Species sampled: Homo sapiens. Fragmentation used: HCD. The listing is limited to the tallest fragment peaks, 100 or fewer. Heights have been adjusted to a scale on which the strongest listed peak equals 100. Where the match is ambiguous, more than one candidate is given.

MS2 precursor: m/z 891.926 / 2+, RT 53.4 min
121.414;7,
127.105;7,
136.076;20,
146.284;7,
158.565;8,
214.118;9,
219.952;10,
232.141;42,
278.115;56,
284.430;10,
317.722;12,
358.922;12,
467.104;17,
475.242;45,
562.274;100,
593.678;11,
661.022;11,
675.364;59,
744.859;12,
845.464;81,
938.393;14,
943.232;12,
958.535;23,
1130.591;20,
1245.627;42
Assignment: YNLM[+15.9949]DGDLGLISGWGR
P(correct): 99%
Modified residues: oxidation on M4 | Molecular formula: C78H119N21O25S | Calculated monoisotopic mass: 1781.8407 Da | Share of listed intensity explained: 76% | Bond coverage: 8 of 15 | From protein: Complement C1s subcomponent (C1S, P09871) | Location: 557-572 | Taxon: Homo sapiens
Ion assignments: y2 +GR 232.141, y4 +GW 475.242, y5 +S 562.274, y6 +I 675.364, y8 +GL 845.464, y11 +GDL 1130.591, y12 +D 1245.627, b2 +YN 278.115, b8 938.393, y14-NH3++ 744.859, Imm-Y 136.076